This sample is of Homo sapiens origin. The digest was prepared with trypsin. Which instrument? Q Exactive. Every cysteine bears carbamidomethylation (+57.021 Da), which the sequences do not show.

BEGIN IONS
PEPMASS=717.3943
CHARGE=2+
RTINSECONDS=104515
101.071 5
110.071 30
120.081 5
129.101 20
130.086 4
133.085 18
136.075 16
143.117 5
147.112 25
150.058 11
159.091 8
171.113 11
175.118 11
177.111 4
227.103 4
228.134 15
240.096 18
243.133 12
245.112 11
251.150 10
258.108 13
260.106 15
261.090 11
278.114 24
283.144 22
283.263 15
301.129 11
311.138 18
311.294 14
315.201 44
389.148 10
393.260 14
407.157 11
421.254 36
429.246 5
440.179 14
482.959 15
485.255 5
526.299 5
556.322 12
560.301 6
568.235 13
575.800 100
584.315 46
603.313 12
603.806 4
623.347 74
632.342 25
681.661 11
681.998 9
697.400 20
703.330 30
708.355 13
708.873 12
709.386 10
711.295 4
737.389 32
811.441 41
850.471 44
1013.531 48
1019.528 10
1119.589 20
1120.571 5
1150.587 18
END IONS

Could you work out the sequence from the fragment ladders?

From precursor m/z 717.3943 and charge 2+, the neutral mass comes to 1432.774 Da.

The y series goes from the C-terminus, and its starting value is water plus a proton (19.018):
y1 147.112: +128.094 = K
y3 315.201: +168.089 = a gap, perhaps A + P
y4 429.246: +114.045 = N
y5 526.299: +97.053 = P
y6 623.347: +97.048 = P
y7 737.389: +114.042 = N
y8 850.471: +113.082 = L/I
y9 1013.531: +163.060 = Y
y10 1150.587: +137.056 = H
The whole peptide (MH+) lies 283.19 above the last y ion, matching a stretch of undetermined residues

Take a proton (1.007) as the start and read the b series from the N-terminus:
b2 171.113: +170.106 = a gap, perhaps A + V, or G + L/I
b4 421.254: +250.141 = a gap, perhaps H + L/I
b5 584.315: +163.061 = Y
b6 697.400: +113.085 = L/I
b7 811.441: +114.041 = N
b? 1119.589: +308.148 = a stretch of undetermined residues
Final b -> MH+ less water: 296.18 = a stretch of undetermined residues

Across the two ladders, b 171.113 to the complement of y 1150.587: 113.09 = L/I

From these steps alone: <170.106>LHYLNPPN<168.089>K. Each L may be isoleucine.

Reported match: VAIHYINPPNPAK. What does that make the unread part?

Gap 170.106 -> VA (170.106)
Gap 168.089 -> PA (168.090)
Total: 1432.783 Da calculated, 1432.774 Da from the precursor.

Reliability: 99%
Annotated peaks:
imm(H): 110.07
y1-H2O: 129.10
y1-NH3: 130.09
imm(Y): 136.08
a2: 143.12
y1: 147.11
b2: 171.11
int(IN): 228.13
int(IH): 251.15
int(HY): 301.13
y3: 315.20
a4: 393.26
b4: 421.25
y4: 429.25
y5: 526.30
a5: 556.32
b10++: 560.30
y10++: 575.80
b5: 584.32
y6: 623.35
y11++: 632.34
b6: 697.40
y7: 737.39
b7: 811.44
y8: 850.47
y9: 1013.53
b10: 1119.59
y10: 1150.59